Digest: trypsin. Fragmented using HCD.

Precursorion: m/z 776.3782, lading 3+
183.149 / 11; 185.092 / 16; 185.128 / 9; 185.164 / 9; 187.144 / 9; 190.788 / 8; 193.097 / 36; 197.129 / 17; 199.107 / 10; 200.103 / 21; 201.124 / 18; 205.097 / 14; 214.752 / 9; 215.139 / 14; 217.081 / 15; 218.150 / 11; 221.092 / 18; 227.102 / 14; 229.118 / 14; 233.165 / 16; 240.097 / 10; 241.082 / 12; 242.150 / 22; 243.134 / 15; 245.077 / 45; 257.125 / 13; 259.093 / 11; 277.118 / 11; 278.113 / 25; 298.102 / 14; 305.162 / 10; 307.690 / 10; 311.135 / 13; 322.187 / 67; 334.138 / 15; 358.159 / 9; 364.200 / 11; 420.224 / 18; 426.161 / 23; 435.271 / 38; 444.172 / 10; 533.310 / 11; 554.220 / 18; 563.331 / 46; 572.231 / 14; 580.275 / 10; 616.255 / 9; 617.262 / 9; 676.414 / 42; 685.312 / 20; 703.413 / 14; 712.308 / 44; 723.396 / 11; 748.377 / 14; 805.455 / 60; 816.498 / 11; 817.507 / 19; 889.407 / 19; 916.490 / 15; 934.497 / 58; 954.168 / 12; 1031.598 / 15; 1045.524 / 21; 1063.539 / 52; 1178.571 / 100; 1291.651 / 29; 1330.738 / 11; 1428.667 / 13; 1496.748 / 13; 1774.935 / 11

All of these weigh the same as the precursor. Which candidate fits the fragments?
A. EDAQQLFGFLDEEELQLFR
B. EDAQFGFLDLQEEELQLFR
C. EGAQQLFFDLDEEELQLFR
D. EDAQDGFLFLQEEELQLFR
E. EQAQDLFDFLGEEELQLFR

Answer: A
Matching b and y ions: 15 for A, 9 for B, 9 for C, 9 for D and 10 for E.

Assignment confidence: 99%
Ions assigned: y2 = 322.187, y3 = 435.271, y4 = 563.331, y5 = 676.414, y6 = 805.455, y7 = 934.497, y8 = 1063.539, y9 = 1178.571, y10 = 1291.651, y12^2+ = 748.377, b2 = 245.077, b4 = 444.172, b5 = 572.231, b6 = 685.312, b8 = 889.407, y2-NH3 = 305.162, y7-H2O = 916.490, y8-H2O = 1045.524, b3-H2O = 298.102, b4-H2O = 426.161, b5-H2O = 554.220, a2 = 217.081, internal AQ = 200.103, internal LD-CO = 201.124, internal FG = 205.097, internal EL-CO = 215.139, internal LD = 229.118, internal EE-H2O = 241.082, internal QL = 242.150, internal EL = 243.134, internal QQ = 257.125, internal EE = 259.093, internal LDE = 358.159
Probably mixed in: GYGIEDVIGLLWSK (2+), giving b2 = 221.092, b3 = 278.113, y3 = 420.224, y4 = 533.310, y6 = 703.413, y7 = 816.498